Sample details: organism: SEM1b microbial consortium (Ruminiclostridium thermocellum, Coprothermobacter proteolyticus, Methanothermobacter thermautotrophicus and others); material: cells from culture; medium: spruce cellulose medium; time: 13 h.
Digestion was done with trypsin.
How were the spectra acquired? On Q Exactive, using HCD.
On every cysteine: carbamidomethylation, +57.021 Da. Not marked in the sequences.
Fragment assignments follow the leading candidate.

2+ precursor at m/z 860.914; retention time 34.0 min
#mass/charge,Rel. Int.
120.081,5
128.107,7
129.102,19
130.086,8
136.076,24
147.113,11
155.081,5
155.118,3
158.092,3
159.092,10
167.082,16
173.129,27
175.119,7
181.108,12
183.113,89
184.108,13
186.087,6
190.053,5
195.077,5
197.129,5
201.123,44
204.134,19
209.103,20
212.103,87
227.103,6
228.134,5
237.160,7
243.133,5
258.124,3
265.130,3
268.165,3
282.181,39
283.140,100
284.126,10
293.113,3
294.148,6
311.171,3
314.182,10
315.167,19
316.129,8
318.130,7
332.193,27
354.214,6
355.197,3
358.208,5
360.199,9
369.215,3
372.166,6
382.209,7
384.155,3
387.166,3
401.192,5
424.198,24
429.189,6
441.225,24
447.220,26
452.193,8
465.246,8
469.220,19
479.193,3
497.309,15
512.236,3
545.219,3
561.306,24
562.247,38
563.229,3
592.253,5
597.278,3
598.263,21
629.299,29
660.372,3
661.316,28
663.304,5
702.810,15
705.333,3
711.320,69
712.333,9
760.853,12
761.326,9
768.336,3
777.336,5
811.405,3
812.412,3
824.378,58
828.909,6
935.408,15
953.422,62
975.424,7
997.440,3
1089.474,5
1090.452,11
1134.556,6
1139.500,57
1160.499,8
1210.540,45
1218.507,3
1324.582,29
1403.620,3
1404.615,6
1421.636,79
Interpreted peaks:
y1-H2O: 129.102
y1-NH3: 130.086
Y immonium: 136.076
y1: 147.113
NA-CO internal: 158.092
W immonium: 159.092
a2: 173.129
b2-H2O: 183.113
PN-CO internal: 184.108
NA internal: 186.087
VP internal: 197.129
b2: 201.123
y2: 204.134
PN internal: 212.103
AW internal: 258.124
b3-H2O: 282.181
PNA internal: 283.140
Q(deam)Y internal: 293.113
VPN internal: 311.171
y3-H2O: 314.182
y3-NH3: 315.167
WQ(deam) internal: 316.129
y3: 332.193
NAW internal: 372.166
VPNA internal: 382.209
AWQ(deam) internal: 387.166
y4: 447.220
PNAW internal: 469.220
WQ(deam)Y internal: 479.193
y5-NH3: 545.219
y5: 562.247
PNAWQ(deam) internal: 598.263
y6: 661.316
y12-NH3++: 702.810
y12++: 711.320
y13++: 760.853
PNAWQ(deam)Y internal: 761.326
y7: 824.378
y8-H2O: 935.408
y8: 953.422
y9: 1139.500
y10: 1210.540
y11: 1324.582
y12-H2O: 1403.620
y12-NH3: 1404.615
y12: 1421.636
Candidate sequences:
  VTVPNAWQ(deam)YVDDQGK: firm
Chemical formula: C77H113N19O26
Monoisotopic mass: 1719.8104 Da
Bond coverage: 13 of 14
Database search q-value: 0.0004
Measured neutral mass: 1719.813 Da